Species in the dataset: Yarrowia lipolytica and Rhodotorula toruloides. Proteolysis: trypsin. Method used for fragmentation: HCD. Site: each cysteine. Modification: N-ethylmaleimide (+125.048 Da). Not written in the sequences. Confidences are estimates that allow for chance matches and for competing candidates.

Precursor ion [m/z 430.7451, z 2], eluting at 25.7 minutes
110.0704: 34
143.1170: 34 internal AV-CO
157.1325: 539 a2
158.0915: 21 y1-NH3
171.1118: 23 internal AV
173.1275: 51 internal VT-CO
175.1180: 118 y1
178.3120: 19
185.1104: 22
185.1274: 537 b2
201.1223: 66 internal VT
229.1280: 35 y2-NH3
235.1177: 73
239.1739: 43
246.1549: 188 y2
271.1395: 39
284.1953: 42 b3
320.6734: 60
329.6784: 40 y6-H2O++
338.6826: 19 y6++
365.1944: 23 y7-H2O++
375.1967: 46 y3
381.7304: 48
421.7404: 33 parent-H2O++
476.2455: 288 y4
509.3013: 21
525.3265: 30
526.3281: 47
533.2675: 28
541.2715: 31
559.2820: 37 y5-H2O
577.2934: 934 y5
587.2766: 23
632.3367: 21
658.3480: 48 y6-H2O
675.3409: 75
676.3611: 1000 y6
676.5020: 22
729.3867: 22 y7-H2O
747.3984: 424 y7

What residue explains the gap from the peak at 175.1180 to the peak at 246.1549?
The match is alanine (A): gap 71.0369, residue mass 71.0371.

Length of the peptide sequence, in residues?
A total of 8 residues.

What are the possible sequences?
LAVTTEAR, probability 0.99

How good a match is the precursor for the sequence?
Referenced to the computed m/z of 430.7454, the error is -0.8 ppm.